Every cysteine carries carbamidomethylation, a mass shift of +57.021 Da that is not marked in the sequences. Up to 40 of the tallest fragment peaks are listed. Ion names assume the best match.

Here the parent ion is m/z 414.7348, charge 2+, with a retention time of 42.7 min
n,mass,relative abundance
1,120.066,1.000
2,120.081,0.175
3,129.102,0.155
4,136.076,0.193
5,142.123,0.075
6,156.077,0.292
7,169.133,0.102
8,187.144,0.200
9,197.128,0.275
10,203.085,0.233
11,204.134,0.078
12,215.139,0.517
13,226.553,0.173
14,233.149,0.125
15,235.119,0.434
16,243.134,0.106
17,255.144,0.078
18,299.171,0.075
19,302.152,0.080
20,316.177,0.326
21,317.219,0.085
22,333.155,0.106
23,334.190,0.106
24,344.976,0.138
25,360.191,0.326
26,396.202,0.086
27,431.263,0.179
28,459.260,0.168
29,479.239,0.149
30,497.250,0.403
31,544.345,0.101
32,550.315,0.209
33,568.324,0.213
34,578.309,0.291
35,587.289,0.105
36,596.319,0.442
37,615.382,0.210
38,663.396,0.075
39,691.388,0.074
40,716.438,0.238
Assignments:
y1 +T: 120.066
y2 +L: 233.149
b2 +HP: 235.119
b3 +V: 334.190
b4 +Y: 497.250
b5 +V: 596.319
y2-H2O: 215.139
b3-H2O: 316.177
b4-H2O: 479.239
b5-H2O: 578.309
b6-H2O: 691.388
a5: 568.324
internal PV-CO: 169.133
internal PV: 197.128
internal PVY: 360.191
internal PVYV: 459.260
imm Y: 136.076
Match: HPVYVLT (almost certain, 98%)
Modifications: none
Share of listed intensity explained: 61%
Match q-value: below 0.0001
Source protein: Serine-pyruvate aminotransferase/archaeal aspartate aminotransferase (Ferpe_0342, H9UAE0)

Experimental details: The analysed material came from Fervidobacterium pennivorans DSM 9078. The sample: strain: DSM 9078; genome: CP003260. The proteins underwent trypsin digestion. Source instrument: Orbitrap Exploris 480.